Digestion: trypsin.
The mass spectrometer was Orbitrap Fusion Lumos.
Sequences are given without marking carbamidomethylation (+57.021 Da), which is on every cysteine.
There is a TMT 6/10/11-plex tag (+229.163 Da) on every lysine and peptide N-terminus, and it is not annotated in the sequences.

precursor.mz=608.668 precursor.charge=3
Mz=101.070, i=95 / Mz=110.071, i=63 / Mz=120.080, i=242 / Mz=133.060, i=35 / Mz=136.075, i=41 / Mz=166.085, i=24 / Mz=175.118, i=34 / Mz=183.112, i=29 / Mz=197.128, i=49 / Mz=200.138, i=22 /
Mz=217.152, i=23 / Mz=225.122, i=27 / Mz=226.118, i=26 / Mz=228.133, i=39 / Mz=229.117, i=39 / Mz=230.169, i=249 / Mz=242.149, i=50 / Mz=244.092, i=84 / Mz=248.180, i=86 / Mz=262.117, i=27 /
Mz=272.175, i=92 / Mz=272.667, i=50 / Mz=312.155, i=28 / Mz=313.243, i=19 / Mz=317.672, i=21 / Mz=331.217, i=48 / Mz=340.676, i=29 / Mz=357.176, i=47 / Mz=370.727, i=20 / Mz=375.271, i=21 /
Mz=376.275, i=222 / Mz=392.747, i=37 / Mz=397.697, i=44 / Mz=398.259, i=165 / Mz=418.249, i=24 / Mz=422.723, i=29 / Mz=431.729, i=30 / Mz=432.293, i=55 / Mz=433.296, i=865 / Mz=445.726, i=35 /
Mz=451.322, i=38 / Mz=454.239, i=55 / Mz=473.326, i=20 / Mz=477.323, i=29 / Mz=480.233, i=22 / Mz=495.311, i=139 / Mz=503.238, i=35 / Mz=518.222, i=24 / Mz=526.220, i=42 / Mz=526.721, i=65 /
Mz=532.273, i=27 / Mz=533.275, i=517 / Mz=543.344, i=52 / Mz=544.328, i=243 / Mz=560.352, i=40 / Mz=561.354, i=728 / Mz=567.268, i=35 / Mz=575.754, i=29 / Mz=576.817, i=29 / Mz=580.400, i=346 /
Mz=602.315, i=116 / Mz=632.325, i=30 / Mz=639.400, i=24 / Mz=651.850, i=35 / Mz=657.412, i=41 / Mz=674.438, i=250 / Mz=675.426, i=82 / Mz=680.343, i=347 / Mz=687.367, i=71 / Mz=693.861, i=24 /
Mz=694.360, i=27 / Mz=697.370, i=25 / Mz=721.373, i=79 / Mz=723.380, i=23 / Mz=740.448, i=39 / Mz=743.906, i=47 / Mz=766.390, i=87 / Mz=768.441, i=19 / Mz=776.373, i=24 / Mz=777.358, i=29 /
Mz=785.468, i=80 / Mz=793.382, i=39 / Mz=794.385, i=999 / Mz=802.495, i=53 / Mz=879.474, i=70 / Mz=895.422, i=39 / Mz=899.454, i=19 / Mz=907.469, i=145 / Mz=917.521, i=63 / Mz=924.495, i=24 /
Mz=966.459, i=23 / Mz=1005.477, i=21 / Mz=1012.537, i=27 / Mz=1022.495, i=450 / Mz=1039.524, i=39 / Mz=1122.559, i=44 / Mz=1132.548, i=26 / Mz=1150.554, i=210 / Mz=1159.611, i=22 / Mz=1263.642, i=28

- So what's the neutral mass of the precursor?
  Result 1822.982 Da; calc: (m/z − 1.00728) × 3.

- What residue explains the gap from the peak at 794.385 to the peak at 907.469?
  It works out to 113.084, which fits leucine or isoleucine (L/I) (residue mass 113.084).

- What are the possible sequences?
  #1 TSDFNLDQLQGK	99%

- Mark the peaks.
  {"101.070": "immonium Q", "120.080": "immonium F", "200.138": "int. NL-28", "217.152": "y2^2", "228.133": "int. NL", "229.117": "int. LD", "230.169": "tag ion", "242.149": "int. QL", "244.092": "int. DQ", "262.117": "int. FN", "272.667": "y3-17^2", "331.217": "b1", "357.176": "int. LDQ", "376.275": "y1", "418.249": "b2", "433.296": "y2", "533.275": "b3", "543.344": "y3-18", "544.328": "y3-17", "561.354": "y3", "657.412": "y4-17", "674.438": "y4", "680.343": "b4", "766.390": "a5", "776.373": "b5-18", "777.358": "b5-17", "785.468": "y5-17", "794.385": "b5", "802.495": "y5", "879.474": "a6", "907.469": "b6", "917.521": "y6", "1005.477": "b7-17", "1022.495": "b7", "1122.559": "a8", "1132.548": "b8-18", "1150.554": "b8", "1263.642": "b9"}